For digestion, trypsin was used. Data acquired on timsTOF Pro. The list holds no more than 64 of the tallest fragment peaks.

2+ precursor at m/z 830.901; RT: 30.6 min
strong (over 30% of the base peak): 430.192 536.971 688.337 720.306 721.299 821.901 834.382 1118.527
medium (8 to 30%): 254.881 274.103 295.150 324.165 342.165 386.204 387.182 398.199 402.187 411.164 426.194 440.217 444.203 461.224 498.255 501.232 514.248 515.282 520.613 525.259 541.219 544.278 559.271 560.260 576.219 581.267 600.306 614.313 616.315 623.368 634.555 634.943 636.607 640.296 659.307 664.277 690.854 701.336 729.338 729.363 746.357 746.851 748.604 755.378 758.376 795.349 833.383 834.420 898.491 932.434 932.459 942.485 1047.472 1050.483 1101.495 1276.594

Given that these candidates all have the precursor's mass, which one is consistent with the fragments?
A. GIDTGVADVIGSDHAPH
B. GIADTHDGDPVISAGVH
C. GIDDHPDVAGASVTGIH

It is A, GIDTGVADVIGSDHAPH. How many b and y ions does each candidate match? 12 for A, 0 for B and 1 for C.

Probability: 99%
Peak annotations: 324.165 y3, 461.224 y4, 720.306 y7, 833.383 y8, 932.459 y9, 1047.472 y10, 1118.527 y11, 688.337 y14++, 387.182 b4, 444.203 b5, 614.313 b7, 729.338 b8, 426.194 b5-H2O, 525.259 b6-H2O, 821.901 prec-H2O++, 274.103 DTG internal, 411.164 SDHA internal